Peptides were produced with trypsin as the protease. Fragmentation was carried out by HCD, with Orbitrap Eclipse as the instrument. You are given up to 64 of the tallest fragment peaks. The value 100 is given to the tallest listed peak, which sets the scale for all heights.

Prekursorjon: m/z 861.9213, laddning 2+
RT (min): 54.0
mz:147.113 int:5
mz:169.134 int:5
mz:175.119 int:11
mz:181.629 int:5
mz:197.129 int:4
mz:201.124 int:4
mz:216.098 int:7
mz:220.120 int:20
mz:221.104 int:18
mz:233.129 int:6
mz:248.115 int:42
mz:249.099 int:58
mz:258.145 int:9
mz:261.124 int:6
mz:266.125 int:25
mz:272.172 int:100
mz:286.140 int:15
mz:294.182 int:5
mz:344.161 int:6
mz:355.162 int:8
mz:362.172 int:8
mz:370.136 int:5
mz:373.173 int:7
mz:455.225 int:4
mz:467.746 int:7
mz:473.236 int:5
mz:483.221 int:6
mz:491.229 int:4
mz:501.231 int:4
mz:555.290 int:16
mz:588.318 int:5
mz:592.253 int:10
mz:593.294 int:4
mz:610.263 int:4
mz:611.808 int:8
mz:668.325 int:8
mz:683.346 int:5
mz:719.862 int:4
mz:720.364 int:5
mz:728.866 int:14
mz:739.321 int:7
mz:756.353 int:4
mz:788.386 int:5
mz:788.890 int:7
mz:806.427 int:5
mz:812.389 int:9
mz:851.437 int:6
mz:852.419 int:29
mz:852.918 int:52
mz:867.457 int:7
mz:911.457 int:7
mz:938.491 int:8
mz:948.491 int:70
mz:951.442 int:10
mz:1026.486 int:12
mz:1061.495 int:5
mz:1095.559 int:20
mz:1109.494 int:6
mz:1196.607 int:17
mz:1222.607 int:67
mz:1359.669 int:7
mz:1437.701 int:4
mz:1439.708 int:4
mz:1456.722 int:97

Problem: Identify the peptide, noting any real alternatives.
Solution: DGISQPVDVEQPADPR (confident, 99%)

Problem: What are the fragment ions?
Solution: [(175.119, "y1"), (272.172, "y2"), (555.290, "y5"), (683.346, "y6"), (1026.486, "y9"), (1222.607, "y11"), (611.808, "y11(2+)"), (1437.701, "y13"), (286.140, "b3"), (373.173, "b4"), (501.231, "b5"), (355.162, "b4-H2O"), (483.221, "b5-H2O"), (258.145, "a3"), (473.236, "a5"), (852.918, "p-H2O(2+)"), (668.325, "internal PVDVEQ")]

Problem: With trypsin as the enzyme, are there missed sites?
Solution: None.

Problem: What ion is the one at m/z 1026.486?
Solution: m/z 1026.486, ion y9, the last 9 residues (DVEQPADPR), charge 1+.

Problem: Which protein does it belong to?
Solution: Transforming, acidic coiled-coil containing protein 1 (Tacc1, A0A8C2LAP1), residues 349 to 364.

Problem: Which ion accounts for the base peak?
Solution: The ion at m/z 272.172 is y2, corresponding to the last 2 residues (PR), charge 1+.